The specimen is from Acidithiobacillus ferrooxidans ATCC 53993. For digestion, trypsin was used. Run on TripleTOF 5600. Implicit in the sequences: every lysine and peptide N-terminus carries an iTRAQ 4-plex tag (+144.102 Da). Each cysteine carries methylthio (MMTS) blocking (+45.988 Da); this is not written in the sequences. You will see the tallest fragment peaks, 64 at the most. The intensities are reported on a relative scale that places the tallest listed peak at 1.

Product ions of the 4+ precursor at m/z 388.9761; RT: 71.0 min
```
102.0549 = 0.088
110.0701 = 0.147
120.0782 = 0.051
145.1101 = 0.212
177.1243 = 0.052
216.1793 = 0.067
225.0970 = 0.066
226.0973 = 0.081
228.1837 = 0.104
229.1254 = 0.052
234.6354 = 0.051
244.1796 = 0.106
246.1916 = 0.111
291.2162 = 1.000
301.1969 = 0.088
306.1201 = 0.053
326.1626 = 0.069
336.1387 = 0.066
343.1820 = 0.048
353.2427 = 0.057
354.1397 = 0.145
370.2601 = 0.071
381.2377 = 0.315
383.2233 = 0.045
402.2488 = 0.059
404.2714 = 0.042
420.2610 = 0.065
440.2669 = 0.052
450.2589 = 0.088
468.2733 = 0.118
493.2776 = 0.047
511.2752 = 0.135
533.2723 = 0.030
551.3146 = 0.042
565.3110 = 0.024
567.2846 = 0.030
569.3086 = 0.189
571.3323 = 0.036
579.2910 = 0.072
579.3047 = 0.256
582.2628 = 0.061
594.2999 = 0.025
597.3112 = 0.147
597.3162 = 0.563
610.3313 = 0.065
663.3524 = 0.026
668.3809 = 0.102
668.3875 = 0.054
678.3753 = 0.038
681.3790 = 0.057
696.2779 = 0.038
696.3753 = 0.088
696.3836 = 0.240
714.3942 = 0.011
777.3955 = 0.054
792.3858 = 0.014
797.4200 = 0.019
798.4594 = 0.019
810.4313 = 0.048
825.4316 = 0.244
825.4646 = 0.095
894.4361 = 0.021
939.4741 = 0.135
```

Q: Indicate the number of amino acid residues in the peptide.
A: It has 11 residues.

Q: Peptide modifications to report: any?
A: No.

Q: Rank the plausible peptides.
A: VHSEVENILPK
Match confidence: near certain, 99%

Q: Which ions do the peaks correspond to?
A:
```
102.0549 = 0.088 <Imm-E>
110.0701 = 0.147 <Imm-H>
120.0782 = 0.051 <?>
145.1101 = 0.212 <cleaved tag>
177.1243 = 0.052 <?>
216.1793 = 0.067 <a1>
225.0970 = 0.066 <?>
226.0973 = 0.081 <?>
228.1837 = 0.104 <?>
229.1254 = 0.052 <?>
234.6354 = 0.051 <b3++>
244.1796 = 0.106 <b1>
246.1916 = 0.111 <?>
291.2162 = 1.000 <y1>
301.1969 = 0.088 <?>
306.1201 = 0.053 <?>
326.1626 = 0.069 <?>
336.1387 = 0.066 <?>
343.1820 = 0.048 <?>
353.2427 = 0.057 <a2>
354.1397 = 0.145 <internal HSE>
370.2601 = 0.071 <y2-H2O>
381.2377 = 0.315 <b2>
383.2233 = 0.045 <?>
402.2488 = 0.059 <?>
404.2714 = 0.042 <?>
420.2610 = 0.065 <y6-H2O++>
440.2669 = 0.052 <a3>
450.2589 = 0.088 <b3-H2O>
468.2733 = 0.118 <b3>
493.2776 = 0.047 <?>
511.2752 = 0.135 <?>
533.2723 = 0.030 <?>
551.3146 = 0.042 <?>
565.3110 = 0.024 <?>
567.2846 = 0.030 <?>
569.3086 = 0.189 <?>
571.3323 = 0.036 <?>
579.2910 = 0.072 <?>
579.3047 = 0.256 <b4-H2O>
582.2628 = 0.061 <?>
594.2999 = 0.025 <?>
597.3112 = 0.147 <b4>
597.3162 = 0.563 <?>
610.3313 = 0.065 <?>
663.3524 = 0.026 <?>
668.3809 = 0.102 <?>
668.3875 = 0.054 <a5>
678.3753 = 0.038 <b5-H2O>
681.3790 = 0.057 <?>
696.2779 = 0.038 <?>
696.3753 = 0.088 <?>
696.3836 = 0.240 <b5>
714.3942 = 0.011 <?>
777.3955 = 0.054 <?>
792.3858 = 0.014 <?>
797.4200 = 0.019 <?>
798.4594 = 0.019 <?>
810.4313 = 0.048 <?>
825.4316 = 0.244 <b6>
825.4646 = 0.095 <?>
894.4361 = 0.021 <?>
939.4741 = 0.135 <b7>
```